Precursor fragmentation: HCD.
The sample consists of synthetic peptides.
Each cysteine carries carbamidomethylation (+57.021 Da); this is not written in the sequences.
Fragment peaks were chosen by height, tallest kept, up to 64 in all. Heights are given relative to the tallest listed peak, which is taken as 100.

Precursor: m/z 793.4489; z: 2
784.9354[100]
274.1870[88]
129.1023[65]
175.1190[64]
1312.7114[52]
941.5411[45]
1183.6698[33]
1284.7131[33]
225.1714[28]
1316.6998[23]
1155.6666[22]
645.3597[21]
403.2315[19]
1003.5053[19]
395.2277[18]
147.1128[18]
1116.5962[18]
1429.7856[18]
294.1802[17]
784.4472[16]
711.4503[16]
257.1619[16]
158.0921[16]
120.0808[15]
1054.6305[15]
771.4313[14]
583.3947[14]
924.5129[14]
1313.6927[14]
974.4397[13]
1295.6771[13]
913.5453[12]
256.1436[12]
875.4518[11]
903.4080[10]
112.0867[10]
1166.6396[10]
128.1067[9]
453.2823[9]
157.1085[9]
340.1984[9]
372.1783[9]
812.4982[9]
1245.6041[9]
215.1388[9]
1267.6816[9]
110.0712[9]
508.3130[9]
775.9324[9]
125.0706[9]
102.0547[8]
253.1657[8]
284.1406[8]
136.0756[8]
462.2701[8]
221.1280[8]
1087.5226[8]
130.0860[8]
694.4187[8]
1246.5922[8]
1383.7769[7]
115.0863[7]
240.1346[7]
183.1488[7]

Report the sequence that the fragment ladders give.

Precursor neutral mass is 1584.883 Da (m/z 793.4489, charge state 2+).

y ions, from the C-terminus, starting at water plus a proton (19.018):
y1 175.1190: +156.1012 = R
y2 274.1870: +99.0680 = V
y3 403.2315: +129.0445 = E
y5 645.3597: +242.1282 = a mass that would fit E + L/I, or K + N
y7 875.4518: +230.0921 = a mass that would fit E + T, or M + V
y8 1003.5053: +128.0535 = Q
y9 1116.5962: +113.0909 = L/I
y11 1316.6998: +200.1036 = a mass that would fit L/I + S, or T + V
y12 1429.7856: +113.0858 = L/I
From the last y ion to the intact peptide (MH+): 156.10 = R

b ions, from the N-terminus, starting at a proton (1.007):
b? 583.3947: +582.3874 = a gap, not read here
b? 711.4503: +128.0556 = Q
b? 812.4982: +101.0479 = T
b? 941.5411: +129.0429 = E
b? 1054.6305: +113.0894 = L/I
b? 1183.6698: +129.0393 = E
b? 1312.7114: +129.0416 = E
From the last b ion to the whole peptide (MH+ - H2O): 255.17 = a mass that would fit R + V

Reading, N- to C-terminus: RL{200.1036}LQTELEEVR (unresolved stretches are given as masses). L is written for L/I.

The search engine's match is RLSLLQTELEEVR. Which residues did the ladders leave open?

SL accounts for the 200.1036 gap (calc. 200.116).
Calculated mass 1584.884 Da; observed 1584.883 Da.

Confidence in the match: 0.99
Labelled peaks: y1 175.12 | y2 274.19 | y3 403.23 | y5 645.36 | y7 875.45 | y8 1003.51 | y9 1116.60 | y11 1316.70 | y12 1429.79 | b5 583.39 | b6 711.45 | b7 812.50 | b8 941.54 | b9 1054.63 | b10 1183.67 | b11 1312.71 | y1-H2O 157.11 | y1-NH3 158.09 | y2-NH3 257.16 | b2-NH3 253.17 | b3-NH3 340.20 | b4-NH3 453.28 | b6-NH3 694.42 | b8-NH3 924.51 | b8-H2O++ 462.27 | b10-NH3 1166.64 | b11-NH3 1295.68 | a8 913.55 | a10 1155.67 | a11 1284.71 | prec-H2O++ 784.45 | prec-NH3++ 784.94 | ELE internal 372.18 | imm. E 102.05 | imm. R-NH3 112.09